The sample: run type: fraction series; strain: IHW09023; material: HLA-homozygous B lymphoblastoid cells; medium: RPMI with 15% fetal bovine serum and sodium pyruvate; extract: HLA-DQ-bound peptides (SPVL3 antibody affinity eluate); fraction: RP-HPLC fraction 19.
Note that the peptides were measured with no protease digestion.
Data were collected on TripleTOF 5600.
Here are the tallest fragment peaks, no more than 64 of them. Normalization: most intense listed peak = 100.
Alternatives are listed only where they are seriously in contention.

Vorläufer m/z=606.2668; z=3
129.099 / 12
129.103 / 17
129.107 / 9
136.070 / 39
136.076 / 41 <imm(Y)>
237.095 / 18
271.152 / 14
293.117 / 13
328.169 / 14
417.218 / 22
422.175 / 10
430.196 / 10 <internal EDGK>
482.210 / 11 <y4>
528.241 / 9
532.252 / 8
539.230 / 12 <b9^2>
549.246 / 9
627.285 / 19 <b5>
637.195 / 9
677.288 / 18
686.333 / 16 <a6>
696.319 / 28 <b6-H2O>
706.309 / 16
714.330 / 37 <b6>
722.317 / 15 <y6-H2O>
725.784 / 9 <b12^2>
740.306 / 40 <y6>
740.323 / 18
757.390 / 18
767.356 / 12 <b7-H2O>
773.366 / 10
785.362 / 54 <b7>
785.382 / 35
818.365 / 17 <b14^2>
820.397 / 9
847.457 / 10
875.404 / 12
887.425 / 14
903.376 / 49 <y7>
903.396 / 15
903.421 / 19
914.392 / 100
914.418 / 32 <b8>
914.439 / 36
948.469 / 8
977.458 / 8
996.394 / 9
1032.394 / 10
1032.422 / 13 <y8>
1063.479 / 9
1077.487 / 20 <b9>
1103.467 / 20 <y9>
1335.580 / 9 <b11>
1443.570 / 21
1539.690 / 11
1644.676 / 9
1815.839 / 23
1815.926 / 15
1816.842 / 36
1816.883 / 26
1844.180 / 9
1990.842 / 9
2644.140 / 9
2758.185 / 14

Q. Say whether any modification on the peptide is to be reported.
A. The answer is no.

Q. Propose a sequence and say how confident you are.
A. AHRDFSAEYEEDGKY (prob. 0.99)